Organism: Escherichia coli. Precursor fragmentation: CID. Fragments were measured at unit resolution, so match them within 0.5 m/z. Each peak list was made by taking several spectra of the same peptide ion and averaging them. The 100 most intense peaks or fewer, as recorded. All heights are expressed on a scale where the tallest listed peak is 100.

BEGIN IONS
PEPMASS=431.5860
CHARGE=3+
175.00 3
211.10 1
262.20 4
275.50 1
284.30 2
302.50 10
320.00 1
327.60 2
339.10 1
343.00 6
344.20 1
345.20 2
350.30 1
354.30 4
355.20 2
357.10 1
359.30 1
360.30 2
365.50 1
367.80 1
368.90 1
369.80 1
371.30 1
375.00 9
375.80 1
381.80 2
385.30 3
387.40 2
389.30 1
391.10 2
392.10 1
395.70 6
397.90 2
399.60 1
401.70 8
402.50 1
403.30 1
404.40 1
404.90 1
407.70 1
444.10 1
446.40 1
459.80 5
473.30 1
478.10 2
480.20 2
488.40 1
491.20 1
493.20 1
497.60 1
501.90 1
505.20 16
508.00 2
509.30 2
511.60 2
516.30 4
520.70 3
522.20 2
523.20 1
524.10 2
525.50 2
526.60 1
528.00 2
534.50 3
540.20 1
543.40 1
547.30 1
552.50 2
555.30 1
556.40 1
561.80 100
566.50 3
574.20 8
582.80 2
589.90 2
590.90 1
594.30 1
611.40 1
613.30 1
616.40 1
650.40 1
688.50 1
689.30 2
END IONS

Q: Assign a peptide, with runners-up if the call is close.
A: {"AVIAIHGGAGAISR": "99%"}

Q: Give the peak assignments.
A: y12^2+ at 561.80 | y11^2+ at 505.20 | y3 or y12^3+ at 375.00 | y6 at 574.20 | b9^2+ at 395.70 | b11^2+ at 459.80 | b12^2+ at 516.30 | y2 at 262.20 | y1 at 175.00

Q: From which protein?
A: Isoaspartyl peptidase (iaaA, P37595), residues 4 to 17.

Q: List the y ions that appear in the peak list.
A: y1, y2, y6, y11 and y12.

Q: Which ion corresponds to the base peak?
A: m/z 561.80, ion y12^2+, the last 12 residues (IAIHGGAGAISR), charge 2+.

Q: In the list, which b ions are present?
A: b9, b11 and b12.